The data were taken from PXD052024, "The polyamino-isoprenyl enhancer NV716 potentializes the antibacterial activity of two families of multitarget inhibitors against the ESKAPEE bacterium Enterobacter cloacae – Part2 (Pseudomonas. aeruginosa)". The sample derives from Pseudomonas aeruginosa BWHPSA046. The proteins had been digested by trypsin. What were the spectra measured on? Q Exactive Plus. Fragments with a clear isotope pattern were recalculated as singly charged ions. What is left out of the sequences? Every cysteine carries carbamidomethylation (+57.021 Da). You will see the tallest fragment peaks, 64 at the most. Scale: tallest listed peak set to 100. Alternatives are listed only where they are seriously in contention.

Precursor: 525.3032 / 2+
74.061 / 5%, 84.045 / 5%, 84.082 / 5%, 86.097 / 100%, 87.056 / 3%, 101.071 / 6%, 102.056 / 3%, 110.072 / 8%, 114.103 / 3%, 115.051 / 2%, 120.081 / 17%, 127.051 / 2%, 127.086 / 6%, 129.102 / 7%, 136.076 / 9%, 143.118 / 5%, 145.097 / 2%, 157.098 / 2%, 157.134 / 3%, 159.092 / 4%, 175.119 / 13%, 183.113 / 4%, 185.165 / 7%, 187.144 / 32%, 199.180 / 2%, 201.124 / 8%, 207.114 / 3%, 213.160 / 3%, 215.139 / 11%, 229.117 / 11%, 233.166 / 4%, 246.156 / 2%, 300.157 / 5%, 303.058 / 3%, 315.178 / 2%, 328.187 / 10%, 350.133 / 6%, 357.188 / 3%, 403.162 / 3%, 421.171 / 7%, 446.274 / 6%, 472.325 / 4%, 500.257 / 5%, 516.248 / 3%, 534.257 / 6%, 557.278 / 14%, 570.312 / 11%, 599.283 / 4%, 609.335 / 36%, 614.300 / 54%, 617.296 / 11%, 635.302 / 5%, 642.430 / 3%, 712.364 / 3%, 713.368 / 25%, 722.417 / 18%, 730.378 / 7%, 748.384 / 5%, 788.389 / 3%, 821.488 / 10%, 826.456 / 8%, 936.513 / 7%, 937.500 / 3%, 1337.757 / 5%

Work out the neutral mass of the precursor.
1048.592 Da, the result of (m/z minus 1.00728) times 2.

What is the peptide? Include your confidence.
LDVIYSLAR (secure, 99%)

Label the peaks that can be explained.
86.097 [immonium L/I], 136.076 [immonium Y], 175.119 [y1], 201.124 [a2], 229.117 [b2], 246.156 [y2], 328.187 [b3], 446.274 [y4], 609.335 [y5], 722.417 [y6], 821.488 [y7], 936.513 [y8]

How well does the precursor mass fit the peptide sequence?
Error in ppm: +0.1 (calculated m/z 525.3031).

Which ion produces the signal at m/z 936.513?
m/z 936.513 is labelled y8, which refers to the last 8 residues (DVIYSLAR), charge 1+.

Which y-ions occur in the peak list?
y1, y2, y4, y5, y6, y7 and y8.